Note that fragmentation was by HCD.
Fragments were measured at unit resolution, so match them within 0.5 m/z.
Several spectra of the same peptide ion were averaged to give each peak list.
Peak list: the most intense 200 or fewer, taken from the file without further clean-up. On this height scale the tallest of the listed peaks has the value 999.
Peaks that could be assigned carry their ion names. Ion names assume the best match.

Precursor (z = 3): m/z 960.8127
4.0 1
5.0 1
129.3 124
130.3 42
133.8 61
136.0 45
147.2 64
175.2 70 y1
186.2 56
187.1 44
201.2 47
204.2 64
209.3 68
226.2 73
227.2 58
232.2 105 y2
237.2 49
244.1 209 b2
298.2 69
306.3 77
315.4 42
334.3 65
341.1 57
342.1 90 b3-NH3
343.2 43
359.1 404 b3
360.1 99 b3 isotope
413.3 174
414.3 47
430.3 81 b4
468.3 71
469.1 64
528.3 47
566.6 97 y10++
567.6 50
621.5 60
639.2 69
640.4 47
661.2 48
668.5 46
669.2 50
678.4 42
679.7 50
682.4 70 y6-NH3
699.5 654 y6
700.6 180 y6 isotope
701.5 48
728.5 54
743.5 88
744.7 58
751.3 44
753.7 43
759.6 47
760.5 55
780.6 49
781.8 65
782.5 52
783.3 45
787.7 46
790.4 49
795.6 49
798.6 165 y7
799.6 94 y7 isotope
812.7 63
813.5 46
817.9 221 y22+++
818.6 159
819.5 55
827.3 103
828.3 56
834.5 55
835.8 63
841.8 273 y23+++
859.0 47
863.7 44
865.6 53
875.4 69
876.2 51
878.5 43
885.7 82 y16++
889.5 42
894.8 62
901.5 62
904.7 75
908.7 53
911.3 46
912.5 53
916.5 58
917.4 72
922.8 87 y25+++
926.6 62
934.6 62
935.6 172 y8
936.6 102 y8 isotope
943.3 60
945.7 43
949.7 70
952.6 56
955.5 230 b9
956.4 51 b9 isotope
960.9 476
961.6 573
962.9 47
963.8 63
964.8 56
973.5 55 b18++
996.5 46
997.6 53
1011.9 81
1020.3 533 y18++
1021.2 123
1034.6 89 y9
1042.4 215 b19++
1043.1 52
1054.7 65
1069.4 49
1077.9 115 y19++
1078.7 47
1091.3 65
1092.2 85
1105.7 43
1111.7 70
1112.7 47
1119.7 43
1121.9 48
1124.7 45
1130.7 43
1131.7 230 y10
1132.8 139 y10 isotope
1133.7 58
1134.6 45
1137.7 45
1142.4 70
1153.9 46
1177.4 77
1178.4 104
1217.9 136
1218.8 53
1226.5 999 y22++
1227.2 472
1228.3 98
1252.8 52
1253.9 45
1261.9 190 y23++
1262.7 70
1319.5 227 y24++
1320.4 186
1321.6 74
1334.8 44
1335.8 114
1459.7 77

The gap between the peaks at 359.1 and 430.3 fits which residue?
It works out to 71.2, which fits alanine (A) (residue mass 71.0).

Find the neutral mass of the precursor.
The value is 2879.416 Da, the product of (m/z − 1.00728) and 3.

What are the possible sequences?
DQDAPAEDIRPGELNQPVHVPQLEGR
ID confidence: high

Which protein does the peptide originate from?
Cell number regulator 6 (CNR6, B6SGC5), residues 19 to 44.

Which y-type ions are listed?
y1, y2, y6, y7, y8, y9, y10, y16, y18, y19, y22, y23, y24 and y25.

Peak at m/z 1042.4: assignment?
The signal at m/z 1042.4 is annotated b19++: the first 19 residues (DQDAPAEDIRPGELNQPVH), charge 2+.